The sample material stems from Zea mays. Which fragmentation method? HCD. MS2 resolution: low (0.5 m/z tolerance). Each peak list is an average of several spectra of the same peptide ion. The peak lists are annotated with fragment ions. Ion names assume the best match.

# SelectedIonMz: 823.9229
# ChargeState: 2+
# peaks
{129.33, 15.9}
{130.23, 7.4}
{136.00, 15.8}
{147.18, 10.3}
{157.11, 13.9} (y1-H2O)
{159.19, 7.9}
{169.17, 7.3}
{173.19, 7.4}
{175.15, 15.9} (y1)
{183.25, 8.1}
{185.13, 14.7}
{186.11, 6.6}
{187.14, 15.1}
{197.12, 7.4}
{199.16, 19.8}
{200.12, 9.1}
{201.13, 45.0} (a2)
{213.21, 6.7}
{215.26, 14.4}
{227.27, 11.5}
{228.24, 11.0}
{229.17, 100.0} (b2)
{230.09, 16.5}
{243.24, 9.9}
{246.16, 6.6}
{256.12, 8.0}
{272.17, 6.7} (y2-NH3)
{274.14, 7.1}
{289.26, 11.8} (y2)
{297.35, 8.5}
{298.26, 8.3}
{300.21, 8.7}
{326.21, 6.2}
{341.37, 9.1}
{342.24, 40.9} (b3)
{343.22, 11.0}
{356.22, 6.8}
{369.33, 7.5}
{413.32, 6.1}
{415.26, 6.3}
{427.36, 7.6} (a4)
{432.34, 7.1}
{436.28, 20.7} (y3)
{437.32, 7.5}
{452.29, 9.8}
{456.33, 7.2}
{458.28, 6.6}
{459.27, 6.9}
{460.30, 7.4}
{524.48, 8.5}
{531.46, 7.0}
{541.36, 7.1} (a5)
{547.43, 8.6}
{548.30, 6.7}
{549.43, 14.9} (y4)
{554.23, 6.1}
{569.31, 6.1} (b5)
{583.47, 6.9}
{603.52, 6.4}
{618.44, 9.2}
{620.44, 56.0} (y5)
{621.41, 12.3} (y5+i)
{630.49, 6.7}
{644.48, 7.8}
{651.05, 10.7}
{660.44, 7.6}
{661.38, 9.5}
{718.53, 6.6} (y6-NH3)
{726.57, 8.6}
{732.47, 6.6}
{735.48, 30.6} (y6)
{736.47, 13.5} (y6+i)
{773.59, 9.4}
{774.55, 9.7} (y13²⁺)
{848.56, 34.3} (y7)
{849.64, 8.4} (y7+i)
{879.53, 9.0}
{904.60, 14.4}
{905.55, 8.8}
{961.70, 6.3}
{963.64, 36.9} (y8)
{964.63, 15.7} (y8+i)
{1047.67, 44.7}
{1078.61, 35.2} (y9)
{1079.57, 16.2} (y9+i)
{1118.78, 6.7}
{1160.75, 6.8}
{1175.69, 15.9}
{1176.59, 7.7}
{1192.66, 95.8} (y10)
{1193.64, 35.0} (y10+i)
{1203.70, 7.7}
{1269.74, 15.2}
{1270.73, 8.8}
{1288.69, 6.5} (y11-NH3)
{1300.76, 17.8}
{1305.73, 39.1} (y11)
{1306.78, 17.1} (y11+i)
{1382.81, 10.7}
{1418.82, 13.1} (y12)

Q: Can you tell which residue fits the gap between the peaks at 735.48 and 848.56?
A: Taking the difference yields 113.08, in agreement with leucine or isoleucine (L/I), residue mass 113.08.

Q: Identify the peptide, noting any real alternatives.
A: VELLNDDLDALFNR
Conf.: confident, 99%

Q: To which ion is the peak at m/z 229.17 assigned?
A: It is b2 at m/z 229.17: the first 2 residues (VE), charge 1+.